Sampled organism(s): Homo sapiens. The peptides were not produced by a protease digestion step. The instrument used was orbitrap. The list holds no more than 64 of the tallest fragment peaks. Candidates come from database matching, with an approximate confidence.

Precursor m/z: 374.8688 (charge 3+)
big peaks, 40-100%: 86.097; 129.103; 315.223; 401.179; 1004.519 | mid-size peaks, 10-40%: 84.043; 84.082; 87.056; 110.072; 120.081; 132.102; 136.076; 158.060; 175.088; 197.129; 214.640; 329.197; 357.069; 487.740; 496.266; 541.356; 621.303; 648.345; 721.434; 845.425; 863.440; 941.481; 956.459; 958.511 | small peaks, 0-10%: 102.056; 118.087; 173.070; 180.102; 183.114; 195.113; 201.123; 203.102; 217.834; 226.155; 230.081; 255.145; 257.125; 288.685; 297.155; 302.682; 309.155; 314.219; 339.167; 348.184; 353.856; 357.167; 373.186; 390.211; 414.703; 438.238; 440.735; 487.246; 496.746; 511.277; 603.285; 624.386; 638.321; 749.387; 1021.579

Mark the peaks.
132.102 y_1 +I, 511.277 y_8²⁺, 621.303 b_5, 749.387 b_6 +K, 863.440 b_7 +N, 438.238 y_7-NH3²⁺, 1004.519 y_8-NH3, 603.285 b_5-H2O, 845.425 b_7-H2O, 487.246 b_8-H2O²⁺, 487.740 b_8-NH3²⁺, 203.102 a_2, 373.186 int(ERS), 84.082 Imm-K-NH3, 86.097 Imm-L/I, 87.056 Imm-N, 102.056 Imm-E, 120.081 Imm-F

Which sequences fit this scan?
{"TERSFKNQI": "almost certain, 99%"}